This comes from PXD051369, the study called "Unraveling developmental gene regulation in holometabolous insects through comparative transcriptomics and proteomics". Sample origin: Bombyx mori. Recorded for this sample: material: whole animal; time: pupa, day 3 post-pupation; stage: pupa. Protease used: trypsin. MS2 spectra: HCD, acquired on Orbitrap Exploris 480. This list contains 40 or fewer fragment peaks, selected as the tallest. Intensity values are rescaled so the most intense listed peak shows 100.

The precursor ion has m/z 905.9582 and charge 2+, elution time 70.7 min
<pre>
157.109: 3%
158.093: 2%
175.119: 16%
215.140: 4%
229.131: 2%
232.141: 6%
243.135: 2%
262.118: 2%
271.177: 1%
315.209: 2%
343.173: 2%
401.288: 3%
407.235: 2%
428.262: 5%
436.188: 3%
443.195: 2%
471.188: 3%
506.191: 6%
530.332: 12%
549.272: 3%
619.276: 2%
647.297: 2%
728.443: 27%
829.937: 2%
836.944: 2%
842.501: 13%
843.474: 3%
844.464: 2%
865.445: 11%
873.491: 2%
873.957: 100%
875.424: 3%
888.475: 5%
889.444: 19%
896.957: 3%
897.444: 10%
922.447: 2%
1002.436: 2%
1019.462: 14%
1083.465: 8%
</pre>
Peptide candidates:
  RGEIMM[+15.9949]YAN[+0.9840]QQLLAR, 0.30
  RGEIM[+15.9949]MYAN[+0.9840]QQLLAR, 0.25
The fragments leave the site open.
Assigned peaks under the best match: y1 (175.119), y6 (728.443), y7 (843.474), b3 (343.173), b9 (1083.465), y1-H2O (157.109), y1-NH3 (158.093), y2-NH3 (229.131), b9-CH4SO (1019.462), precursor-CH4SO 2+ (873.957), precursor-H2O 2+ (896.957), precursor-NH3 2+ (897.444)